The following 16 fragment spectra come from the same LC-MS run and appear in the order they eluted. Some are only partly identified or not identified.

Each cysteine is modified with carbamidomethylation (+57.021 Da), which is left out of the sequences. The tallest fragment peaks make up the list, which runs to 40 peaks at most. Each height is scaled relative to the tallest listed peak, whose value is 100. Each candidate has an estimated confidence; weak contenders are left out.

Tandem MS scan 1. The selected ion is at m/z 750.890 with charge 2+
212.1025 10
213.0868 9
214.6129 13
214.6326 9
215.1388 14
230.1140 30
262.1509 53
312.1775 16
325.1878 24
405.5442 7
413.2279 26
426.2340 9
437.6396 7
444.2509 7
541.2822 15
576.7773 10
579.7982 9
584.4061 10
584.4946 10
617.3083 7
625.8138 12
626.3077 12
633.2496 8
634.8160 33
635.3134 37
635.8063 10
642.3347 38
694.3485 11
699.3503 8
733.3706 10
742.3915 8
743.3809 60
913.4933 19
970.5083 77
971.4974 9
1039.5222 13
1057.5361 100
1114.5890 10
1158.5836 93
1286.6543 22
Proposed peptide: LTQTSGK[Acetyl]TTQTHR (99%)
Calculated monoisotopic mass: 1499.7692 Da; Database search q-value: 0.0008; Taxon: Homo sapiens; Neutral mass: 1499.765 Da
Assignments: y2 (312.18), y3 (413.23), y4 (541.28), y5 (642.33), y6 (743.38), y7 (913.49), y8 (970.51), y9 (1057.54), y10 (1158.58), y10(2+) (579.80), y11 (1286.65), y12(2+) (694.35), b2 (215.14), b4 (444.25), y9-18 (1039.52), y11-18(2+) (634.82), y11-17(2+) (635.31), b3-18 (325.19), b4-18 (426.23), precursor-17(2+) (742.39), int TQ-18 (212.10), int TQ (230.11)

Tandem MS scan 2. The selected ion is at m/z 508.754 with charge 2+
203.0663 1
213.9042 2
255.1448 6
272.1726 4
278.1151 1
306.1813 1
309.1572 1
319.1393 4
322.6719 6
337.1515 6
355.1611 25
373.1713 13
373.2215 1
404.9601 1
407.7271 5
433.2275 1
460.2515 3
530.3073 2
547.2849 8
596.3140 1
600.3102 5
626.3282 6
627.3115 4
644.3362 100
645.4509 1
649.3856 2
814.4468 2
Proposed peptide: DSK[Acetyl]PSSTPR (99%)
Calculated monoisotopic mass: 1015.4934 Da; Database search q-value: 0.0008; Taxon: Homo sapiens; Neutral mass: 1015.493 Da
Assignments: y2 (272.17), y3 (373.22), y4 (460.25), y5 (547.28), y6 (644.34), y6(2+) (322.67), y7 (814.45), y7(2+) (407.73), b2 (203.07), b3 (373.17), y2-17 (255.14), y6-18 (626.33), y6-17 (627.31), b3-18 (355.16)

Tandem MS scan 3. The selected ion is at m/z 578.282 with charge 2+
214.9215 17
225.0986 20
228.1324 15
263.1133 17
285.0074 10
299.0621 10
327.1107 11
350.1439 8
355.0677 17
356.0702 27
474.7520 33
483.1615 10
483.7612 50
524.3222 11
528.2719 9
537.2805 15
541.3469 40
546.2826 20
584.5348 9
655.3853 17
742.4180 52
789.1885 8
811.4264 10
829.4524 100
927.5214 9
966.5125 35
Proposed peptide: [Acetyl]-M[Oxidation]HSSNPK[Acetyl]VR (99%)
Calculated monoisotopic mass: 1154.5502 Da; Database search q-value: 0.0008; Taxon: Homo sapiens; Neutral mass: 1154.549 Da
Assignments: y4 (541.35), y5 (655.39), y6 (742.42), y7 (829.45), y8 (966.51), y8(2+) (483.76), b2 (327.11), y4-17 (524.32), y7-18 (811.43), y8-18(2+) (474.75), b2-64 (263.11), b3-64 (350.14), b4-18 (483.16), precursor-64(2+) (546.28), int HS (225.10)

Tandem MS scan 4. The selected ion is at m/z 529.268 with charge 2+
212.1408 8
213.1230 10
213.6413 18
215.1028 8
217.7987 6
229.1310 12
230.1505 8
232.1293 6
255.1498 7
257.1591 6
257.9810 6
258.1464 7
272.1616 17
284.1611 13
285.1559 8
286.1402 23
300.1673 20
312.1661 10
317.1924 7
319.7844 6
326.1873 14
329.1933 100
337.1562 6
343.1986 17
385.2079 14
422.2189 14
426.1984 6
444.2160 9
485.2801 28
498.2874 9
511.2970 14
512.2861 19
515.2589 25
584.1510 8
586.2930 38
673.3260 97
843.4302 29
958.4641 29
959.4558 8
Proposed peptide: VDK[Acetyl]SAADGPR (99%)
Calculated monoisotopic mass: 1056.5200 Da; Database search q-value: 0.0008; Taxon: Homo sapiens; Neutral mass: 1056.521 Da
Assignments: y3 (329.19), y4 (444.22), y5 (515.26), y6 (586.29), y7 (673.33), y8 (843.43), y8(2+) (422.22), y9 (958.46), b2 (215.10), b3 (385.21), y3-17 (312.17), int K[Acetyl]S-28 (230.15), int K[Acetyl]S (258.15), int DK[Acetyl] (286.14)

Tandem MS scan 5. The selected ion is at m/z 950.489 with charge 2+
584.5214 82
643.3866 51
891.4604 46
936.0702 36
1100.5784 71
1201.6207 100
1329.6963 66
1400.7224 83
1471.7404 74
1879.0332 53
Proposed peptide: SAAQAAAQTNSNAAGK[Acetyl]QLR (90%)
Calculated monoisotopic mass: 1898.9559 Da; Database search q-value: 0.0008; Taxon: Homo sapiens; Neutral mass: 1898.963 Da
Assignments: y5 (643.39), y10 (1100.58), y11 (1201.62), y12 (1329.70), y13 (1400.72), y14 (1471.74)

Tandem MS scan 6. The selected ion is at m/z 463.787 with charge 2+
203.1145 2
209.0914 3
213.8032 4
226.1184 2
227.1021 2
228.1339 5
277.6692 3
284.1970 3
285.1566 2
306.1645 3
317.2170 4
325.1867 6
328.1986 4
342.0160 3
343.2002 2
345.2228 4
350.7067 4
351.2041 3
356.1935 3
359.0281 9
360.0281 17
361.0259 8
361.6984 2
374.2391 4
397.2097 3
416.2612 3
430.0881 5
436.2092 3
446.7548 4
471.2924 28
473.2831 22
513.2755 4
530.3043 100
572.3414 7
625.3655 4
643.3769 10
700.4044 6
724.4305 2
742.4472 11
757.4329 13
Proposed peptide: ALVATPGK[Acetyl]K (95%)
Calculated monoisotopic mass: 925.5597 Da; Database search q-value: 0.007; Taxon: Homo sapiens; Neutral mass: 925.559 Da
Assignments: y2 (317.22), y3 (374.24), y4 (471.29), y5 (572.34), y6 (643.38), y7 (742.45), b3 (284.20), y5-18(2+) (277.67), y6-18 (625.37), y7-18 (724.43), int PGK[Acetyl] (325.19)

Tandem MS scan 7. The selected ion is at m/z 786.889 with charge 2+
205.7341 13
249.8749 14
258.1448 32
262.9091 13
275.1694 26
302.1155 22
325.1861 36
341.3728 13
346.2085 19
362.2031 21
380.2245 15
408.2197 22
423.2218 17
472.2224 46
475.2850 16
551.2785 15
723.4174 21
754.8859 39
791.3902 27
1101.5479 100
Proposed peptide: K[Acetyl]PGM[Oxidation]PNVSNDLSQK (60%) or [Acetyl]-KPGM[Oxidation]PNVSNDLSQK (30%)
These differ only in where the modification sits.
Taxon: Homo sapiens; Neutral mass: 1571.763 Da
Assignments, assuming the first: y2 (275.17), y3 (362.20), y4 (475.29), y7 (791.39), y10 (1101.55), y10(2+) (551.28), b3 (325.19), b4 (472.22), y2-17 (258.14), b4-64 (408.22), precursor-64(2+) (754.89), int PGM[Oxidation] (302.12)

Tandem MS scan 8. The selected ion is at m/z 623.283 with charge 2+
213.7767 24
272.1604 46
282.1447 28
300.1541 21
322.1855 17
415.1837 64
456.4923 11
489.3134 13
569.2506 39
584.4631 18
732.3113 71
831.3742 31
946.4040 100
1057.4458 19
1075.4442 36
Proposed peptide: K[Acetyl]EDVYSCFR (85%) or [Acetyl]-KEDVYSCFR (10%)
These differ only in where the modification sits.
Calculated monoisotopic mass: 1244.5496 Da; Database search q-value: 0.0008; Taxon: Homo sapiens; Neutral mass: 1244.551 Da
Assignments, assuming the first: y2 (322.19), y4 (569.25), y5 (732.31), y6 (831.37), y7 (946.40), y8 (1075.44), b2 (300.15), b3 (415.18), y8-18 (1057.45), b2-18 (282.14), a2 (272.16)

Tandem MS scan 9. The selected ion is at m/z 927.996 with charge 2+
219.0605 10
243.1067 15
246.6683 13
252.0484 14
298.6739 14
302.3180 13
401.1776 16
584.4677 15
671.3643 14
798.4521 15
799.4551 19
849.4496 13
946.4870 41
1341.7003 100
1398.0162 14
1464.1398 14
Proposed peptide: GTQNIPAGK[Acetyl]PSLQTSSAR (60%)
Neutral mass: 1853.977 Da
Assignments: y8 (849.45), y9 (946.49), y13 (1341.70), y13(2+) (671.36), b4 (401.18), int QN (243.11)

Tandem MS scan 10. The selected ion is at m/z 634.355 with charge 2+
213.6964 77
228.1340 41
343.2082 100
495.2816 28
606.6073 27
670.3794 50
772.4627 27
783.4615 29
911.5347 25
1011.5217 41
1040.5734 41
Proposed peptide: GK[Acetyl]EGAIIVDPAR (85%) or [Acetyl]-GKEGAIIVDPAR (5%)
These differ only in where the modification sits.
Calculated monoisotopic mass: 1266.6932 Da; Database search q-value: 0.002; Taxon: Homo sapiens; Neutral mass: 1266.695 Da
Assignments, assuming the first: y3 (343.21), y6 (670.38), y7 (783.46), y9 (911.53), y10 (1040.57), b2 (228.13)

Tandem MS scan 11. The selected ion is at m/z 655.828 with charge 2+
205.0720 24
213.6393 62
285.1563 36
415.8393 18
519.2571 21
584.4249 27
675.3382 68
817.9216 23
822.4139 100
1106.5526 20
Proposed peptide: GFGGK[Acetyl]FGVQTDR (90%)
Calculated monoisotopic mass: 1309.6415 Da; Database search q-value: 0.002; Taxon: Homo sapiens; Neutral mass: 1309.641 Da
Assignments: y4 (519.26), y6 (675.34), y7 (822.41), y10 (1106.55), int GGK[Acetyl] (285.16)

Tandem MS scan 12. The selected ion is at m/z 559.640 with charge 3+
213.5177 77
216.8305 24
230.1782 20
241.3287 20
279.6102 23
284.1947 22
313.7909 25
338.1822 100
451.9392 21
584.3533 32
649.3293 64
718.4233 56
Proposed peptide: IK[Acetyl]ATVMDVKPVDYR (45%) or IKATVMDVK[Acetyl]PVDYR (15%)
These differ only in where the modification sits.
Neutral mass: 1675.898 Da
Assignments, assuming the first: y2 (338.18), y5 (649.33), b2 (284.19)

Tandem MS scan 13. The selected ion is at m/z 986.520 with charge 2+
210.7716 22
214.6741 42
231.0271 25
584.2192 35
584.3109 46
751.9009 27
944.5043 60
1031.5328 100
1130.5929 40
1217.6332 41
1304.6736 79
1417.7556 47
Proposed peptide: AASDPLLSSVSPAVSK[Acetyl]ASSR (90%)
Calculated monoisotopic mass: 1971.0273 Da; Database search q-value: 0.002; Taxon: Homo sapiens; Neutral mass: 1971.025 Da
Assignments: y9 (944.50), y10 (1031.53), y11 (1130.59), y12 (1217.63), y13 (1304.67), y14 (1417.76)

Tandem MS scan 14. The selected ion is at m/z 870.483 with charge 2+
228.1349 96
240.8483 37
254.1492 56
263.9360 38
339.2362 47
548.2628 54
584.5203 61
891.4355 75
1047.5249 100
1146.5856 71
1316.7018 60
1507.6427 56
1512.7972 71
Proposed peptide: GK[Acetyl]PVGLVGVTELSDAQK (90%)
Calculated monoisotopic mass: 1738.9465 Da; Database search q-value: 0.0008; Taxon: Homo sapiens; Neutral mass: 1738.951 Da
Assignments: y5 (548.26), y8 (891.44), y10 (1047.52), y11 (1146.59), y13 (1316.70), y15 (1512.80), b2 (228.13), int PVG (254.15)

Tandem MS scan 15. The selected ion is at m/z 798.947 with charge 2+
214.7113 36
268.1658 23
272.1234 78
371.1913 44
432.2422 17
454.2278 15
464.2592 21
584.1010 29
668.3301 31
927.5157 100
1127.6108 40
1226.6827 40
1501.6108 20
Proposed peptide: GDVVVSLPK[Acetyl]VEGDLK (90%)
Calculated monoisotopic mass: 1595.8770 Da; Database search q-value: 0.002; Taxon: Homo sapiens; Neutral mass: 1595.879 Da
Assignments: y4 (432.24), y8 (927.52), y8(2+) (464.26), y10 (1127.61), y11 (1226.68), b3 (272.12), b4 (371.19), int PK[Acetyl] (268.17)

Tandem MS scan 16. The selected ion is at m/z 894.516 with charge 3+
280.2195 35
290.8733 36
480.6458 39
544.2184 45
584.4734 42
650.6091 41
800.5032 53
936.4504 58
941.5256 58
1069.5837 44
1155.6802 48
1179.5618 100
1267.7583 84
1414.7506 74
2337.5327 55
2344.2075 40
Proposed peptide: KPPPVPALPSK[Acetyl]LPTFGAPEQLVDLK (60%)
Neutral mass: 2680.526 Da
Assignments: y8 (941.53), y10 (1069.58), y13 (1414.75), b8 (800.50)

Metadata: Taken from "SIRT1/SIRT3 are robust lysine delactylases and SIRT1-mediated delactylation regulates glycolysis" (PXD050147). The sample material stems from Homo sapiens. Recorded for this sample: strain: HepG2; material: cells; health: hepatoblastoma; genotype: wild type; extract: lysine acetylation peptide enrichment (pan anti-Kac). The protease used was trypsin. Note that the data were acquired on Q Exactive HF with HCD fragmentation.